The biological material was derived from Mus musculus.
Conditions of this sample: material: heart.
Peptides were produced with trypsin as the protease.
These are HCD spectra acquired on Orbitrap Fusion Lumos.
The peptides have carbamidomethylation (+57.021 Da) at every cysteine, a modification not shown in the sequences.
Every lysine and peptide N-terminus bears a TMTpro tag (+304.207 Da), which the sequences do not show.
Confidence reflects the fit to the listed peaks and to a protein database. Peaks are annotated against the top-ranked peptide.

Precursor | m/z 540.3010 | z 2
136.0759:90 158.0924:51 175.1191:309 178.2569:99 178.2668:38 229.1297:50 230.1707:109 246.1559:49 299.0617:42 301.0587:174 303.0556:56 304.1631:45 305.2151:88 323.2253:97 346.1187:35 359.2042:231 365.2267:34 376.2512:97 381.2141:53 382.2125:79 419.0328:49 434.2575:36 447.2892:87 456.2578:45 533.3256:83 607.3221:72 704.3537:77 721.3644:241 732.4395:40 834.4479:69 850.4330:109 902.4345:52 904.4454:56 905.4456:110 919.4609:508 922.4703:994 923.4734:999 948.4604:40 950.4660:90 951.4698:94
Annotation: 175.1191 is y1+ +R, 246.1559 is y2+ +A, 704.3537 is y6+, 376.2512 is b1+ +A, 447.2892 is b2+ +A, 607.3221 is b3+ +C, 721.3644 is b4+ +N, 834.4479 is b5+ +L, 158.0924 is y1-NH3+, 229.1297 is y2-NH3+, 456.2578 is y4-NH3+, 346.1187 is int ACN, 305.2151 is tag ion
Proposed sequence: AACNLAR - almost certain
Modifications: only the fixed ones | Chemical formula: C38[13C]7H79N13[15N]2O13S | Mass error: -0.3 ppm | Bond coverage: 6 of 6 | Protein: ATP-dependent 6-phosphofructokinase, platelet type (Pfkp, Q9WUA3) | Protein positions: 109-115 | Organism: Mus musculus | Order not shown by the fragments: none